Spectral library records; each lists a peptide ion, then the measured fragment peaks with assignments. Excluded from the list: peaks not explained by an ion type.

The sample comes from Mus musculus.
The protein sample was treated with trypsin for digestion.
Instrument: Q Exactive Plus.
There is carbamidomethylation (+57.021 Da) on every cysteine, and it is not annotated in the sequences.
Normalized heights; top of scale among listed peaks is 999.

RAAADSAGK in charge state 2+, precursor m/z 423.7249
84.081	830	imm. K-NH3
129.102	999	y1-H2O
130.086	404	y1-NH3
147.112	638	y1
186.123	159	y2-H2O
204.135	664	y2
362.201	208	y4
485.246	473	b5
572.276	177	b6
643.317	150	b7
700.340	356	b8
Posterior probability: 98%

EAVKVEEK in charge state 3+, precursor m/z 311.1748
72.082	980	imm. V
74.061	122	y1^2
84.045	406	imm. E-H2O
84.081	970	imm. K-NH3
101.108	43	imm. K
102.056	170	a1
129.103	999	y1-H2O
130.087	319	y1-NH3
147.113	436	y1
173.092	16	a2
183.077	75	b2-H2O
201.087	18	b2
258.145	131	y2-H2O
276.156	93	y2
316.684	46	y5^2
366.220	38	y6^2
387.187	145	y3-H2O
486.259	21	y4-H2O
504.267	164	y4
632.362	65	y5
Posterior probability: 99%

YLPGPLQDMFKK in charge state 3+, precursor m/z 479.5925
101.071	45	imm. Q
120.081	543	imm. F
127.087	112	int PG-CO
129.102	434	y1-H2O
130.086	180	y1-NH3
136.076	999	imm. Y
147.112	261	y1
155.081	166	int PG
183.149	58	int LP-CO
211.144	35	int LP
249.159	600	a2
276.169	31	int FK
277.154	96	b2
553.312	44	y4
580.807	46	y10^2
668.346	40	y5
779.375	42	y6-NH3
796.402	50	y6
909.481	41	y7
1006.522	38	y8
1063.556	121	y9
Posterior probability: 99%

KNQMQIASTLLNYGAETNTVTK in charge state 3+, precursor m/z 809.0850
185.128	17	int IA
187.144	39	int TL-CO
199.180	13	int LL-CO
215.138	17	int TL
216.098	30	int TN
221.091	37	int YG
227.175	25	int LL
228.134	90	int LN
243.108	29	int NQ
243.144	27	b2
248.160	174	y2
250.118	113	int NY-CO
260.105	35	int QM
278.113	82	int NY
284.160	48	int STL-H2O
299.134	30	int TNT-H2O
302.170	31	int STL
315.653	27	b5^2
317.145	16	int TNT
335.136	30	int NYG
341.217	40	int LLN
347.228	69	y3
371.201	30	b3
372.197	31	b6^2
374.146	16	int NQM
391.197	14	int LNY
407.713	81	b7^2
415.255	15	int STLL
442.224	15	b8-H2O^2
448.276	92	y4
484.237	57	b4-H2O
492.748	86	b9-H2O^2
542.270	17	y10^2
545.292	13	y5-NH3
549.294	49	b10-H2O^2
562.319	114	y5
613.276	36	b5-NH3
630.300	140	b5
663.365	272	y6
715.392	38	a6
726.355	51	b6-NH3
743.385	244	b6
753.389	45	b13^2
774.396	59	y7-H2O
792.407	276	y7
797.400	41	b7-NH3
814.423	174	b7
845.432	31	y8-H2O
863.444	227	y8
883.447	69	b8-H2O
901.450	53	b8
902.461	96	y9-H2O
920.466	999	y9
984.491	260	b9-H2O
1002.501	226	b9
1083.530	331	y10
1087.589	14	a10
1097.579	84	b10-H2O
1115.585	237	b10
1179.560	15	y11-H2O
1180.547	148	y11-NH3
1197.571	399	y11
1228.669	77	b11
1293.633	83	y12-NH3
1310.658	152	y12
1342.719	75	b12
1423.741	15	y13
Posterior probability: 99%